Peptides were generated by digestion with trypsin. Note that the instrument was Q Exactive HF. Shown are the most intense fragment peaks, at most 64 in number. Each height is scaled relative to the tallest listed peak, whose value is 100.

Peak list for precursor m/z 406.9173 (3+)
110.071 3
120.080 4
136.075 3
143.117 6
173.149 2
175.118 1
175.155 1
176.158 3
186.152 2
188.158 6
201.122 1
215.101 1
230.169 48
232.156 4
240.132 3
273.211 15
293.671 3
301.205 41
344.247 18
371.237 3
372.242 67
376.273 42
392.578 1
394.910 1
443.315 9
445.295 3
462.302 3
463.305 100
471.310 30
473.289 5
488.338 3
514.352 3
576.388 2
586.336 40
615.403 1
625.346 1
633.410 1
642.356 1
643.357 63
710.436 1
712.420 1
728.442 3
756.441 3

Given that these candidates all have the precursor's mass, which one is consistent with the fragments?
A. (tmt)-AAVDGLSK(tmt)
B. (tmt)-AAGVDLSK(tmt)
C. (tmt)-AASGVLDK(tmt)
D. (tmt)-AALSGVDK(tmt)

Answer: A

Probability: 99%
Assigned peaks: 376.273 [y1 +K(tmt)]; 463.305 [y2 +S]; 232.156 [y2++]; 576.388 [y3 +L]; 633.410 [y4 +G]; 301.205 [b1 +(tmt)-A]; 372.242 [b2 +A]; 471.310 [b3 +V]; 586.336 [b4 +D]; 643.357 [b5 +G]; 756.441 [b6 +L]; 445.295 [y2-H2O]; 615.403 [y4-H2O]; 625.346 [b5-H2O]; 273.211 [a1]; 344.247 [a2]; 443.315 [a3]; 728.442 [a6]; 201.122 [int LS]; 215.101 [int VD]; 230.169 [tag ion]